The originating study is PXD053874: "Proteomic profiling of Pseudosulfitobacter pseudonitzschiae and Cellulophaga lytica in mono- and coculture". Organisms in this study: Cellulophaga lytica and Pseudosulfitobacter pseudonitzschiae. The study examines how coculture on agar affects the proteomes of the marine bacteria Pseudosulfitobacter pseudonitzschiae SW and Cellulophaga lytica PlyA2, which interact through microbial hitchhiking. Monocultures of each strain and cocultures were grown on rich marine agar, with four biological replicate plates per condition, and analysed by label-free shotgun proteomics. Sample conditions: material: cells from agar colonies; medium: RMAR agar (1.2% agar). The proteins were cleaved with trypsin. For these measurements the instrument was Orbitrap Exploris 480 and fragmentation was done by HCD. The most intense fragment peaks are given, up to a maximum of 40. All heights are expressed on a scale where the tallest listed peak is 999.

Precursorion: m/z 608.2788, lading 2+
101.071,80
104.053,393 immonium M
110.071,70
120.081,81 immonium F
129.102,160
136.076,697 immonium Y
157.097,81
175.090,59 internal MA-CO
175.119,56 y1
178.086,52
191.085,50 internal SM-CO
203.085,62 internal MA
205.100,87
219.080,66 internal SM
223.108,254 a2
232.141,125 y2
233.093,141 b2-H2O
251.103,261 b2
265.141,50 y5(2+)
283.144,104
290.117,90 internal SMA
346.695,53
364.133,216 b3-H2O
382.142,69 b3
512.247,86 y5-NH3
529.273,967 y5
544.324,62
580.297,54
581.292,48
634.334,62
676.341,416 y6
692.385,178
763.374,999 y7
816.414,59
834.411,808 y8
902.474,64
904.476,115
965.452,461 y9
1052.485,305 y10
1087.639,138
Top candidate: YSMASFPAEGR - 0.99
Monoisotopic mass: 1214.5390 Da | Precursor error: +3.3 ppm | Matched intensity: 82% | Cleavages seen: 8 of 10 | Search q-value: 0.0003 | Measured neutral mass: 1214.543 Da | Termini: one end was not made by the enzyme